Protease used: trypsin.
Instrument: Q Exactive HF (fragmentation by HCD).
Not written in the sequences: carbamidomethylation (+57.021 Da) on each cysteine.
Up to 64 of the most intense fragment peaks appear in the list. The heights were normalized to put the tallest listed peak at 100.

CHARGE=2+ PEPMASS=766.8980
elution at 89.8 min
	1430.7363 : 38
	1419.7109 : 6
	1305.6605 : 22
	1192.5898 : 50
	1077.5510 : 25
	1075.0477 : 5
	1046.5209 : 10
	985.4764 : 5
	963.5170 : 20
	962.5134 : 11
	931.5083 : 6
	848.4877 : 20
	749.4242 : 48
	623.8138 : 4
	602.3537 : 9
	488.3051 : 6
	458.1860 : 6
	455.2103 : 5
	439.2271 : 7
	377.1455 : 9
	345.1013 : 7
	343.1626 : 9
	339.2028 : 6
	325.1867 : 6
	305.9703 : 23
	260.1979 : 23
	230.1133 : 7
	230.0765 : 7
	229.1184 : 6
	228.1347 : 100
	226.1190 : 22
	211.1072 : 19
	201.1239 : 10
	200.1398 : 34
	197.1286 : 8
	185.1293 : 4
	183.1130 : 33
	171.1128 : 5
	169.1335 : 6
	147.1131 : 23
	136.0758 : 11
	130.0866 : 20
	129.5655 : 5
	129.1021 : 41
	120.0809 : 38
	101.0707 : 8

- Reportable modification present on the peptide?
  No, none to report.

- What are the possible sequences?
  INIDNDVFNDILK
Conf.: firm

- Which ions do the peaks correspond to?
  [(147.1131, "y1+"), (260.1979, "y2+"), (488.3051, "y4+"), (602.3537, "y5+"), (749.4242, "y6+"), (848.4877, "y7+"), (963.5170, "y8+"), (1077.5510, "y9+"), (1192.5898, "y10+"), (1305.6605, "y11+"), (1419.7109, "y12+"), (228.1347, "b2+"), (129.1021, "y1-H2O+"), (130.0866, "y1-NH3+"), (211.1072, "b2-NH3+"), (439.2271, "b4-NH3+"), (200.1398, "a2+"), (201.1239, "internal ID-CO"), (229.1184, "internal ID"), (230.0765, "internal DN"), (343.1626, "internal NID"), (377.1455, "internal FND"), (458.1860, "internal IDND"), (120.0809, "immonium F")]

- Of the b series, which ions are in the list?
  b2.

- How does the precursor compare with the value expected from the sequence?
  Error in ppm: -4.4 (calculated m/z 766.9014).

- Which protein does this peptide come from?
  Radical SAM domain-containing protein (CD630_07130, Q189Q5), residues 468 to 480.